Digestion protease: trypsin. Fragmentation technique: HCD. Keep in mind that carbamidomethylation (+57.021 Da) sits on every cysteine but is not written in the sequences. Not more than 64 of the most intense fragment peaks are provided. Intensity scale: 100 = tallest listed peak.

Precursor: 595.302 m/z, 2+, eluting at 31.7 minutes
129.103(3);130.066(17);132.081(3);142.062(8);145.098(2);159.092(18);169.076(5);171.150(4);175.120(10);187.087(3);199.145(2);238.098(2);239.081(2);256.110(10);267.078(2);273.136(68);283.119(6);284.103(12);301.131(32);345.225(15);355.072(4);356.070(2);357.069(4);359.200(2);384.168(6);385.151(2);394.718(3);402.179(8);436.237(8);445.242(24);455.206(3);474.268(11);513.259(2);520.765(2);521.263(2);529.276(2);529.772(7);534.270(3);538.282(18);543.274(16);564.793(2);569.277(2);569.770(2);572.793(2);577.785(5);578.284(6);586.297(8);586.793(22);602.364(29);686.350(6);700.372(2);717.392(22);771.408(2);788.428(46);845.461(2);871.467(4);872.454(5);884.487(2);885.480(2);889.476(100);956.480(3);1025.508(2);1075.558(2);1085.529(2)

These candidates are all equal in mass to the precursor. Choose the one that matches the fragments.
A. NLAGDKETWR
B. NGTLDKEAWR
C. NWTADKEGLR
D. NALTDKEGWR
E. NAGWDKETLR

Best fit: C

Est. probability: 0.99
Matched peaks: immonium W at 159.092; y1 at 175.120; a2 at 273.136; b2-H2O at 283.119; b2-NH3 at 284.103; b2 at 301.131; y3 at 345.225; y6 2+ at 359.200; b3-H2O at 384.168; b3-NH3 at 385.151; y7 2+ at 394.718; b3 at 402.179; y8-H2O 2+ at 436.237; y8 2+ at 445.242; b4-H2O at 455.206; y4 at 474.268; y9-H2O 2+ at 529.276; y9-NH3 2+ at 529.772; y9 2+ at 538.282; precursor-H2O 2+ at 586.297; precursor-NH3 2+ at 586.793; y5 at 602.364; y6-NH3 at 700.372; y6 at 717.392; y7-NH3 at 771.408; y7 at 788.428; y8-H2O at 871.467; y8-NH3 at 872.454; y8 at 889.476; y9 at 1075.558